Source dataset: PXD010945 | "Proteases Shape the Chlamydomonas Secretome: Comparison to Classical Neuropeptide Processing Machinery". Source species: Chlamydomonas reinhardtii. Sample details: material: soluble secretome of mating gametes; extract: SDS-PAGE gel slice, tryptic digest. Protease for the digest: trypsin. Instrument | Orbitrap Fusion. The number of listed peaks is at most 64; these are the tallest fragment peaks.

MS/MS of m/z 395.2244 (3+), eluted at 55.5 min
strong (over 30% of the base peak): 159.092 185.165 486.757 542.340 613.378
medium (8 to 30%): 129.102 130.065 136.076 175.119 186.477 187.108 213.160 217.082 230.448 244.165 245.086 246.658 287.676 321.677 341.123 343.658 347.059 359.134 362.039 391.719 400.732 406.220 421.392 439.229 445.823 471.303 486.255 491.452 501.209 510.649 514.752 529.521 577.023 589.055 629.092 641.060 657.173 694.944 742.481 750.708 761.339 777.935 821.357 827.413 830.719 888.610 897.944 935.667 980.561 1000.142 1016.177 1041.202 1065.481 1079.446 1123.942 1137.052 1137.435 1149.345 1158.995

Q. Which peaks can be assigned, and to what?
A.
- y1-H2O, 129.10
- W immonium, 159.09
- a2, 185.17
- b2, 213.16
- y2, 244.17
- internal-GDW, 359.13
- y7-NH3++, 391.72
- y4, 471.30
- y9++, 486.26
- y5, 542.34
- y6, 613.38

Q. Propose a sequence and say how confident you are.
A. LVGDWAAARPK
Certainty: 99%
Could also be: none found